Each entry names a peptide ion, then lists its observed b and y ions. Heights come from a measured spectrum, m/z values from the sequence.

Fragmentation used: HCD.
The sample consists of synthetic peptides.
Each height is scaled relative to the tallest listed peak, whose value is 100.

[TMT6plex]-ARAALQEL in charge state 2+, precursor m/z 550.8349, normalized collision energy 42
420.766[100] <b(6)(2+)>,
132.102[49] <y(1)>,
485.288[40] <b(7)(2+)>,
300.195[39] <b(4)(2+)>,
356.737[33] <b(5)(2+)>,
712.467[28] <b(5)>,
599.383[18] <b(4)>,
840.525[14] <b(6)>,
301.207[11] <b(1)>,
457.308[9] <b(2)>,
528.346[9] <b(3)>,
261.145[4] <y(2)>,
389.203[4] <y(3)>,
969.568[4] <b(7)>,
800.462[2] <y(7)>

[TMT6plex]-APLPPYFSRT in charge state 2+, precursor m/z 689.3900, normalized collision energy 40
301.207[100] <b(1)>,
511.344[87] <b(3)>,
1077.573[44] <y(9)>,
867.436[35] <y(7)>,
398.260[24] <b(2)>,
770.383[15] <y(6)>,
434.222[10] <y(7)(2+)>,
363.199[5] <y(3)>,
510.267[5] <y(4)>,
673.330[5] <y(5)>,
276.167[4] <y(2)>,
385.695[4] <y(6)(2+)>,
629.861[3] <b(9)(2+)>,
980.520[3] <y(8)>,
1015.581[3] <b(7)>,
120.066[2] <y(1)>,
608.397[2] <b(4)>,
1102.613[2] <b(8)>

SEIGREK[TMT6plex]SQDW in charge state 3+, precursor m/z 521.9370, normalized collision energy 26
674.365[100] <y(9)(2+)>,
617.823[52] <y(8)(2+)>,
680.357[39] <b(10)(2+)>,
217.082[24] <b(2)>,
622.843[20] <b(9)(2+)>,
320.124[10] <y(2)>,
515.298[10] <b(7)(2+)>,
205.097[8] <y(1)>,
738.886[6] <y(10)(2+)>,
558.814[4] <b(8)(2+)>,
589.312[3] <y(7)(2+)>

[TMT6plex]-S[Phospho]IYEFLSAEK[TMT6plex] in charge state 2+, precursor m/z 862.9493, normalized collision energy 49
376.276[100] <y(1)>,
397.169[31] <b(1)>,
663.387[30] <y(4)>,
505.318[24] <y(2)>,
576.355[17] <y(3)>,
776.472[10] <y(5)>,
923.540[8] <y(6)>,
1052.583[8] <y(7)>

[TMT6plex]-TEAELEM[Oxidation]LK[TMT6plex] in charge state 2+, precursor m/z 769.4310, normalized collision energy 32
902.467[100] <b(6)>,
660.340[99] <b(4)>,
376.276[78] <y(1)>,
460.260[72] <b(2)>,
773.424[58] <b(5)>,
331.218[40] <b(1)>,
531.298[40] <b(3)>,
489.360[38] <y(2)>,
636.395[15] <y(3)>,
1049.502[14] <b(7)>,
1078.602[14] <y(7)>,
878.522[13] <y(5)>,
765.438[11] <y(4)>,
1162.586[9] <b(8)>,
1007.564[7] <y(6)>,
1207.644[7] <y(8)>

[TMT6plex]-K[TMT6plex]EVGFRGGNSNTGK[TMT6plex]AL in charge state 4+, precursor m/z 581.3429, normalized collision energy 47
358.739[100] <b(2)(2+)>,
436.784[80] <b(4)(2+)>,
617.418[77] <y(4)>,
132.102[51] <y(1)>,
510.318[42] <b(5)(2+)>,
408.273[33] <b(3)(2+)>,
718.466[33] <y(5)>,
294.218[29] <b(1)(2+)>,
203.139[24] <y(2)>,
716.471[22] <b(2)>,
535.635[20] <b(11)(3+)>,
803.947[20] <y(14)(2+)>,
881.984[19] <b(13)(2+)>,
587.428[18] <b(1)>,
645.390[13] <b(8)(2+)>,
702.412[13] <b(9)(2+)>,
802.949[12] <b(11)(2+)>,
536.300[8] <y(14)(3+)>,
1147.627[8] <y(10)>,
497.621[7] <b(10)(3+)>,
832.509[7] <y(6)>,
392.582[6] <b(6)(3+)>,
919.541[6] <y(7)>,
1019.629[6] <b(5)>,
359.737[5] <y(5)(2+)>,
725.902[5] <y(12)(2+)>